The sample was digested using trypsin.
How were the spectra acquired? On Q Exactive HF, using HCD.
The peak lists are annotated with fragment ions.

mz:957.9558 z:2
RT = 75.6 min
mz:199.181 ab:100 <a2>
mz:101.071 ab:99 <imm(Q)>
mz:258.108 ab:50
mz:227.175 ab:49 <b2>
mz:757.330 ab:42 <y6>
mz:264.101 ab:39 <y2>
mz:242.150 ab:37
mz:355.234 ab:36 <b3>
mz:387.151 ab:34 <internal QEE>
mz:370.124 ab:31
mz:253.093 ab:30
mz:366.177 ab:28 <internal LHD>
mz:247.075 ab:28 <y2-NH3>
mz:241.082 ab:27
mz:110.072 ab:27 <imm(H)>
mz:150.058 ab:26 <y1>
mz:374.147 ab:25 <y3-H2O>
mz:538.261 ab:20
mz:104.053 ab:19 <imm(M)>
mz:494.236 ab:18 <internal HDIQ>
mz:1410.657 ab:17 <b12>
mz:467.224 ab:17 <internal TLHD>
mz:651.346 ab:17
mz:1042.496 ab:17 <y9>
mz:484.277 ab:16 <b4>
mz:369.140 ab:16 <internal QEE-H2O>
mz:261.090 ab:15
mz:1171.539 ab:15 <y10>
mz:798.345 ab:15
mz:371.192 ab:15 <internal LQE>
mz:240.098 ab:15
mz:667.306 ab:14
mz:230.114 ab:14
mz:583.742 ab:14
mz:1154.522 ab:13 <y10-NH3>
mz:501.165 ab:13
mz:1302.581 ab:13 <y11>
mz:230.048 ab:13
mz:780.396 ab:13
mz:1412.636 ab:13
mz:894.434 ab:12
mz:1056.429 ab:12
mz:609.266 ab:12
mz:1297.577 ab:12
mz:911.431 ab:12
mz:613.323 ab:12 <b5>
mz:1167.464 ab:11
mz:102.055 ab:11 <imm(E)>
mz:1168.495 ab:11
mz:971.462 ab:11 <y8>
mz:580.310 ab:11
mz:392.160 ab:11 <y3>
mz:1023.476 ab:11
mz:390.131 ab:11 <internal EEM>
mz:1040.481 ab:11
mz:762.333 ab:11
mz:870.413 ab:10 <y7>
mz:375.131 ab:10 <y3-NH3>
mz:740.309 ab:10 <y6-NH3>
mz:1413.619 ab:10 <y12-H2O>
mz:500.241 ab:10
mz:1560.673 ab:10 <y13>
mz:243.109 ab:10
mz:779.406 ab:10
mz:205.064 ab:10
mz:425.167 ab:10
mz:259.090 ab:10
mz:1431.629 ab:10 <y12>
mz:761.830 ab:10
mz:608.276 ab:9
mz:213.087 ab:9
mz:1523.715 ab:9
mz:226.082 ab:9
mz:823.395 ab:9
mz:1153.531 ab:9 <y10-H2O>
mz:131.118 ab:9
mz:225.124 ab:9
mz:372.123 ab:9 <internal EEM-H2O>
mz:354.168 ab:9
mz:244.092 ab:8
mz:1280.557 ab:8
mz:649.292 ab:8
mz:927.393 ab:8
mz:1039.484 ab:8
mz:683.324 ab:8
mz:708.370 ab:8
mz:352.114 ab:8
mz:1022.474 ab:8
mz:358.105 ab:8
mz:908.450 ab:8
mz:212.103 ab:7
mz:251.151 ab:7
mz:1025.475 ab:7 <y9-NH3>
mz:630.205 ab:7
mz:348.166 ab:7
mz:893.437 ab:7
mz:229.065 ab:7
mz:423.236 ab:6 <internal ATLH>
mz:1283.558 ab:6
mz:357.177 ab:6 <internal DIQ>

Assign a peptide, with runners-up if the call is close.
1. LLQEEMEATLHDIQNM | very high